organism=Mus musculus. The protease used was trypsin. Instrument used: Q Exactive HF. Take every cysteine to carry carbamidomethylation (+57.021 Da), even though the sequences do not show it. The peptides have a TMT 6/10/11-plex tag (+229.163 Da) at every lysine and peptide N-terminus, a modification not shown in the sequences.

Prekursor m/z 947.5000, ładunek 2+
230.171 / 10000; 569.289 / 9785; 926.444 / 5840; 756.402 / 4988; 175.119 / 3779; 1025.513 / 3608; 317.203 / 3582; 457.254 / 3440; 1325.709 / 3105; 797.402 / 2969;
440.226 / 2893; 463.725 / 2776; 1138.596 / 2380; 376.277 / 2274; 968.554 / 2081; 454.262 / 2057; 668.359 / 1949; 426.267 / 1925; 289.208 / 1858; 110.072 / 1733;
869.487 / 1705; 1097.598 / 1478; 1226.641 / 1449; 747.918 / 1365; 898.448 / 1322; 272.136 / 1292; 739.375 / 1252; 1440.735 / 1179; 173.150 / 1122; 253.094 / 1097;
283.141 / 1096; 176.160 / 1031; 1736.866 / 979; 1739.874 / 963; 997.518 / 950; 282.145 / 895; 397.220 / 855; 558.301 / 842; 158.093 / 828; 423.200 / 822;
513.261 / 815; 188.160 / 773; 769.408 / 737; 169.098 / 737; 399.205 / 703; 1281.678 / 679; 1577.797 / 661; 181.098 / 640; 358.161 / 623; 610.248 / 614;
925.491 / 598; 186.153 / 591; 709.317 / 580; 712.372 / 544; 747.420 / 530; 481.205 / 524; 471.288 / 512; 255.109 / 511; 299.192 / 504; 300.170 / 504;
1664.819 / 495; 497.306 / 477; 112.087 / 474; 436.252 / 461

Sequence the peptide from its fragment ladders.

Converting the precursor at m/z 947.5000 (2+) to neutral mass gives 1892.985 Da.

Beginning at water plus a proton (19.018), read the y ions from the C-terminus:
y1 175.119: +156.101 = R
y ion 457.254: +282.135 = a gap that this step does not resolve
y ion 558.301: +101.047 = T
y ion 756.402: +198.101 = a gap (could be P + T, in either order)
y ion 869.487: +113.085 = L/I
y ion 968.554: +99.067 = V
y ion 1097.598: +129.044 = E
y ion 1226.641: +129.043 = E
y ion 1325.709: +99.068 = V
y ion 1440.735: +115.026 = D
y ion 1577.797: +137.062 = H
Gap between the last y ion and the whole peptide (MH+): 316.20 = S with the terminal +229.16

b ions, from the N-terminus, starting at a proton (1.007):
b1 317.203: +316.196 = S with the terminal +229.16
b2 454.262: +137.059 = H
b3 569.289: +115.027 = D
b4 668.359: +99.070 = V
b5 797.402: +129.043 = E
b6 926.444: +129.042 = E
b7 1025.513: +99.069 = V
b8 1138.596: +113.083 = L/I

Putting the steps together: SHDVEEVL<gap 198.101>T<gap 282.135>R. This is not a full sequence. Read L as L or I.

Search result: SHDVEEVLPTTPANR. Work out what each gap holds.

198.101 = PT (calculated 198.100)
282.135 = PAN (calculated 282.133)
Whole peptide: calculated 1892.979 Da, measured 1892.985.

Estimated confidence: almost certain
Peaks accounted for:
110.072 → immonium H
112.087 → immonium R-NH3
158.093 → y1-NH3
169.098 → internal-PA
175.119 → y1
230.171 → intact tag
253.094 → internal-HD
272.136 → y2-NH3
283.141 → internal-PAN
289.208 → a1
317.203 → b1
358.161 → internal-VEE
426.267 → a2
436.252 → b2-H2O
440.226 → y4-NH3
454.262 → b2
457.254 → y4
481.205 → internal-HDVE
513.261 → b7²⁺
558.301 → y5
569.289 → b3
668.359 → b4
739.375 → y7-NH3
756.402 → y7
769.408 → a5
797.402 → b5
869.487 → y8
898.448 → a6
926.444 → b6
968.554 → y9
997.518 → a7
1025.513 → b7
1097.598 → y10
1138.596 → b8
1226.641 → y11
1325.709 → y12
1440.735 → y13
1577.797 → y14